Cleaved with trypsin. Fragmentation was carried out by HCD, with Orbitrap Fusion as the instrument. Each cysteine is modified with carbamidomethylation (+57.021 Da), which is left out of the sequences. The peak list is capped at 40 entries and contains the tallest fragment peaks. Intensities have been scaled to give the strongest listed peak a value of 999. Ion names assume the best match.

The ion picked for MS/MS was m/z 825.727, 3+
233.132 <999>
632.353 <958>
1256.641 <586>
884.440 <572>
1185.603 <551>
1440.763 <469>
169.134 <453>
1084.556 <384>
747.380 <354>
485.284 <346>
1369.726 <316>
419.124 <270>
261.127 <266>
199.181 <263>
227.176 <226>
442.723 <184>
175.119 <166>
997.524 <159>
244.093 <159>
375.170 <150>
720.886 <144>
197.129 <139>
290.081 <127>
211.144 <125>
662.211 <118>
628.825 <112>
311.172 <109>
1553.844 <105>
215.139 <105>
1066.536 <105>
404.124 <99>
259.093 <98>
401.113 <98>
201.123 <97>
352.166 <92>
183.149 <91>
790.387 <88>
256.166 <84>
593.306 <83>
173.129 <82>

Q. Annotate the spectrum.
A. 233.132 a2, 632.353 y5, 1256.641 y11, 884.440 y7, 1185.603 y10, 1440.763 y13, 1084.556 y9, 747.380 y6, 485.284 y4, 1369.726 y12, 419.124 internal-ECE, 261.127 b2, 442.723 y7++, 175.119 y1, 997.524 y8, 244.093 internal-NE, 375.170 b3, 720.886 y13++, 197.129 b2-CH4SO, 290.081 internal-EC, 628.825 y11++, 311.172 b3-CH4SO, 1553.844 y14, 1066.536 y9-H2O, 404.124 internal-NEC, 259.093 internal-EE, 401.113 internal-ECE-H2O, 201.123 internal-SI, 256.166 internal-ALA, 593.306 y10++, 173.129 internal-SI-CO

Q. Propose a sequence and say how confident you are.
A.
- M(+15.99)INECEEIALATSIHDFPNVR [99%]

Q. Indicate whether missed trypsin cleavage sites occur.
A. None.

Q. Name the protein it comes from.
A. Pyridoxamine 5'-phosphate oxidase family protein (pdxH, D5RES8), residues 10 to 30.

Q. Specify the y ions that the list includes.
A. y1, y4, y5, y6, y7, y8, y9, y10, y11, y12, y13 and y14.

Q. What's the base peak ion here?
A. m/z 233.132 = a2; the first 2 residues (MI), charge 1+, minus CO.